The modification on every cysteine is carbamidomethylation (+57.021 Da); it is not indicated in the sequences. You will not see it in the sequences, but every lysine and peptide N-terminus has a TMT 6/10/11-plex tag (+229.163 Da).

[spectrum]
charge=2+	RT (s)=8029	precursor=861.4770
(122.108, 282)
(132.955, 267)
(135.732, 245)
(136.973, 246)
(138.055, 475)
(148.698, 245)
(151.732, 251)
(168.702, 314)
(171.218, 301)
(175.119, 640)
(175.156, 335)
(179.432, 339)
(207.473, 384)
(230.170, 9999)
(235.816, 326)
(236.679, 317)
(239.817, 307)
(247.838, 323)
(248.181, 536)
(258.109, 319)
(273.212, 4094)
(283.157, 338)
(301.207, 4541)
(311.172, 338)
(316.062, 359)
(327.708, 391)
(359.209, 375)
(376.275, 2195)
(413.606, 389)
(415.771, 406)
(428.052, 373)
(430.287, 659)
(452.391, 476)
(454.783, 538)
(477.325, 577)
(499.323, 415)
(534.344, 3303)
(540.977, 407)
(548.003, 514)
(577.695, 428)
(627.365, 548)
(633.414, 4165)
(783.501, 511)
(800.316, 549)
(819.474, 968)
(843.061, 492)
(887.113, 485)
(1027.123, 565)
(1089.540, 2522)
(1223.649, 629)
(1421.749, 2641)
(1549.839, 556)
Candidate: APTAGFEADVGTK, confident
PTMs: only the fixed ones; Monoisotopic mass: 1720.9401 Da; Mass error: -0.4 ppm; Backbone bonds with an ion: 8 of 12; Protein match: CMP-N-acetylneuraminate-beta-galactosamide-alpha-2,3-sialyltransferase 1 (ST3GAL1, Q11201); Position in protein: 172-184; Order taken from the database: P2-T3, A4-G5, F6-E7, A8-D9
Identified fragments: 230.170: tag ion, 273.212: a1, 301.207: b1, 376.275: y1, 477.325: y2, 534.344: y3, 627.365: b5, 633.414: y4, 819.474: y6, 1089.540: b9, 1223.649: y10, 1421.749: y12

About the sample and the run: The sample was obtained from Homo sapiens. Protease: trypsin. Instrument used: Q Exactive. Fragmentation used: HCD.